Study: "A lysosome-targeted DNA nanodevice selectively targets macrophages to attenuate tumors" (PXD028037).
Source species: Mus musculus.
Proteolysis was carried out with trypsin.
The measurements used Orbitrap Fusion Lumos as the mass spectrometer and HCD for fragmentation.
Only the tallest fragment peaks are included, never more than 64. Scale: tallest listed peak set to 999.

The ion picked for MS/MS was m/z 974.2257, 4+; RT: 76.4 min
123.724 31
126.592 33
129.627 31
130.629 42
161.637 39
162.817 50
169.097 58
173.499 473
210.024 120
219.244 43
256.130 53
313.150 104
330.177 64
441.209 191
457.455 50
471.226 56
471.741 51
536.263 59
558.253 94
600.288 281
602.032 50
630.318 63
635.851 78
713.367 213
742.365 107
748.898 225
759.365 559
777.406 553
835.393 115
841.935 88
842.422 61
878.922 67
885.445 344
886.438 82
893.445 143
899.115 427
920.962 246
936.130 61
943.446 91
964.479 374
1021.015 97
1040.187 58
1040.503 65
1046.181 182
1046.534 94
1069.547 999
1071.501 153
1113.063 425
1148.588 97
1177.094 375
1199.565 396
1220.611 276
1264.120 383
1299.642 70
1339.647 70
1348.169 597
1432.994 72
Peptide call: KANSTQEPSQQPASSGASPLSASEGPESPGSSRPSVAGLR, probability 0.99
Modifications: none | Monoisotopic mass: 3892.8787 Da | Bond coverage: 20 of 39 | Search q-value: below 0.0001 | From protein: PDZ and LIM domain protein 5 (Pdlim5, Q8CI51) | Position in protein: 305-344 | Measured neutral mass: 3892.874 Da | Order not fixed by the main ion series: K1-Q6, P8-S9, P26-E27, S28-R40
Explained peaks: 1069.547 = y22(2+) | 1348.169 = y29(2+) | 759.365 = b7 | 777.406 = y16(2+) | 899.115 = y29(3+) | 1113.063 = y23(2+) | 1199.565 = b11 | 1264.120 = y27(2+) | 1177.094 = y25(2+) | 964.479 = y20(2+) | 885.445 = y18(2+) | 600.288 = b11(2+) | 1220.611 = y26(2+) | 920.962 = y19(2+) | 748.898 = y15(2+) | 713.367 = y22(3+) | 441.209 = PSQQ internal | 1071.501 = b10 | 835.393 = b17(2+) | 313.150 = PSQ internal | 1021.015 = y21(2+) | 1148.588 = y24(2+) | 943.446 = b9 | 841.935 = y17(2+) | 635.851 = y13(2+) | 1299.642 = y28(2+) | 1339.647 = y29-NH3(2+) | 630.318 = b6 | 536.263 = b10(2+) | 169.097 = PA internal | 256.130 = PAS internal